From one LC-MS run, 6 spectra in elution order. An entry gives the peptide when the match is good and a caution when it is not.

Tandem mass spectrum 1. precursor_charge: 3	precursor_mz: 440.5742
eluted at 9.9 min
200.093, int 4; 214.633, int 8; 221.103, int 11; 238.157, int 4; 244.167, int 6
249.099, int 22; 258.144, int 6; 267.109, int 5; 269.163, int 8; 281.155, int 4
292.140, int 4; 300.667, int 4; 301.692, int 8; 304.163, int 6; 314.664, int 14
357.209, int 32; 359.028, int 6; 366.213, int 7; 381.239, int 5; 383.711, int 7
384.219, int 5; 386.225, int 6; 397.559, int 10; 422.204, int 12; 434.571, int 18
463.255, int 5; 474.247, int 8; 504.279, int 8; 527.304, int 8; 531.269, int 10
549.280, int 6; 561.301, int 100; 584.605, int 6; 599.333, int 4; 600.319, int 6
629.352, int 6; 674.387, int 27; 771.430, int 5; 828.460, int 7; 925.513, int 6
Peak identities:
304.163  y2
504.279  y3
561.301  y4
281.155  y4(2+)
674.387  y5
771.430  y6
386.225  y6(2+)
828.460  y7
925.513  y8
463.255  y8(2+)
527.304  y9(2+)
397.559  y10(3+)
267.109  b2
549.280  b5
249.099  b2-H2O
474.247  b4-H2O
531.269  b5-H2O
314.664  b6-H2O(2+)
434.571  parent-H2O(3+)
258.144  int(GK[Lactyl])
Match: EHKPGPIGK[Lactyl]ER [probable, 90%]

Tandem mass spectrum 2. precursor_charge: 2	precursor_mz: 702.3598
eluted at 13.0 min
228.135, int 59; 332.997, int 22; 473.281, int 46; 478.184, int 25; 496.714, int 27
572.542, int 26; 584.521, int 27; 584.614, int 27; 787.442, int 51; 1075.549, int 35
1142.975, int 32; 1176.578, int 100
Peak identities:
473.281  y4
787.442  y6
1075.549  y8
1176.578  y9
228.135  b2
Match: VQTC[Carbamidomethyl]QNK[Lactyl]AQVR [possible, 40%]

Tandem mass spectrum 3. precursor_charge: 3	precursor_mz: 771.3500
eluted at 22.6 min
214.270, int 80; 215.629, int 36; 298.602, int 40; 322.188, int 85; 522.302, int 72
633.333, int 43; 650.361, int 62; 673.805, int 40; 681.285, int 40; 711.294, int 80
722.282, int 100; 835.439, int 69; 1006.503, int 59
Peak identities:
322.188  y2
522.302  y3
650.361  y4
835.439  y6
1006.503  y9
633.333  y4-NH3
Match: GSSGSPAHAESYSSGGGGQQK[Lactyl]FR picked at isotope +1 [possible, 40%]

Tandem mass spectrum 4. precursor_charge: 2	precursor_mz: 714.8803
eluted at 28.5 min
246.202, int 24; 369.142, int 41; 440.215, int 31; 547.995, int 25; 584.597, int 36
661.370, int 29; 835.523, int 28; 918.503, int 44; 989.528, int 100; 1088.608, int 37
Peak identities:
661.370  y5
918.503  y8
1088.608  y10
440.215  b5
Match: GPGEVAGTVTGQK[Lactyl]R [unlikely, 35%]

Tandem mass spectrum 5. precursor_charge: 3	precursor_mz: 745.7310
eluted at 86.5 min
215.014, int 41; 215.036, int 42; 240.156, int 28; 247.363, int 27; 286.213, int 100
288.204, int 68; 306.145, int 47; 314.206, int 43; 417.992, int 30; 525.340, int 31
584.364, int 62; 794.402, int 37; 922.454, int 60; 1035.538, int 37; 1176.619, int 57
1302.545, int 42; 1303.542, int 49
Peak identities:
288.204  y2
794.402  y6
922.454  y7
1035.538  y8
525.340  b4
Match: K[Lactyl]PKVQSGSESVIQEYVDLR picked at isotope +1 [unlikely, 25%] / KPK[Lactyl]VQSGSESVIQEYVDLR picked at isotope +1 [unlikely, 15%]

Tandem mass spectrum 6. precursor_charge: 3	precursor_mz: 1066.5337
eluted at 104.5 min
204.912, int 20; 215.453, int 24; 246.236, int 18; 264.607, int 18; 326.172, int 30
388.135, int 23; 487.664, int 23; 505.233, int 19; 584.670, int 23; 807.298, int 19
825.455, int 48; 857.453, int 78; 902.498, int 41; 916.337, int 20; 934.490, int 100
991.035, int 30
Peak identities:
857.453  y15(2+)
934.490  y17(2+)
991.035  y18(2+)
505.233  b4
825.455  y15-CH4SO(2+)
902.498  y17-CH4SO(2+)
326.172  int(PEV)
388.135  int(EEE)
Match: FEEVEEEPEVIPGPPSESPGM[Oxidation]LTKLQIK[Lactyl] [unlikely, 30%] / FEEVEEEPEVIPGPPSESPGM[Oxidation]LTK[Lactyl]LQIK [unlikely, 5%]

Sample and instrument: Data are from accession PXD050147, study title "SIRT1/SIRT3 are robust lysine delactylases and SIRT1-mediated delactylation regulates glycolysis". Sample source (organism): Homo sapiens. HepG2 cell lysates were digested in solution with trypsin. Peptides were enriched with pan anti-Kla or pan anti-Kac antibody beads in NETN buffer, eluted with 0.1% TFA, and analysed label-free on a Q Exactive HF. Conditions of this sample: strain: HepG2; material: cells; health: hepatoblastoma; genotype: wild type; extract: lysine lactylation peptide enrichment (pan anti-Kla). enzyme=trypsin. Acquisition details: instrument Q Exactive HF, fragmentation HCD.